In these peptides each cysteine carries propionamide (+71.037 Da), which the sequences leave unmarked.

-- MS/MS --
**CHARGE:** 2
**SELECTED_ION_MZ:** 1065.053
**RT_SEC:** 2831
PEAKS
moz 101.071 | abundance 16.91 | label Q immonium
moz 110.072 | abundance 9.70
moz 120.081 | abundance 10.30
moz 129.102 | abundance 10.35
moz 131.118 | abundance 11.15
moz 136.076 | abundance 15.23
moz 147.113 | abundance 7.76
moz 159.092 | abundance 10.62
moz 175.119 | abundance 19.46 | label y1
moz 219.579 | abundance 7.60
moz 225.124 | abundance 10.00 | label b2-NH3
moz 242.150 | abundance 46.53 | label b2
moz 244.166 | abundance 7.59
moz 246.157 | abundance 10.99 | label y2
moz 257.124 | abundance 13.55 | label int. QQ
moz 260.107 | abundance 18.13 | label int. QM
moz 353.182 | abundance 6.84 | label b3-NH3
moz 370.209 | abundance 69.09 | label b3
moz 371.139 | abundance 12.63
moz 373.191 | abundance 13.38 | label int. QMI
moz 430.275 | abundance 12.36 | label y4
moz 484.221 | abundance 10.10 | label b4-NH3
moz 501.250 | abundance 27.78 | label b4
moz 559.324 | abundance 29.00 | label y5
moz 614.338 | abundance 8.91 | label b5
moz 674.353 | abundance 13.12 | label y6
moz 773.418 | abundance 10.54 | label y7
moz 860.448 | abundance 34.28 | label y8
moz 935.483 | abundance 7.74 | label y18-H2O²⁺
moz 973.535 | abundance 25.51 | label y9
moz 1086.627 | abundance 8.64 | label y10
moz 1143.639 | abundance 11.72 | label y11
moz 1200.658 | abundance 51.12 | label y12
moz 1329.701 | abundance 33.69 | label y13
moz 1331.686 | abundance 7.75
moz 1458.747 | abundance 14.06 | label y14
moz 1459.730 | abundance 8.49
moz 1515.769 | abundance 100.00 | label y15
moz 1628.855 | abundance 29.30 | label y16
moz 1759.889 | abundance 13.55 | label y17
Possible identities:
1. LQQMIGEEGGLLSVDEAIAR | 99%
Elemental formula: C90H153N25O32S
Matched intensity: 85%
Backbone bonds with an ion: 17 of 19
Observed mass: 2128.091 Da

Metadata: The digesting enzyme was trypsin. MS/MS acquired on Q Exactive.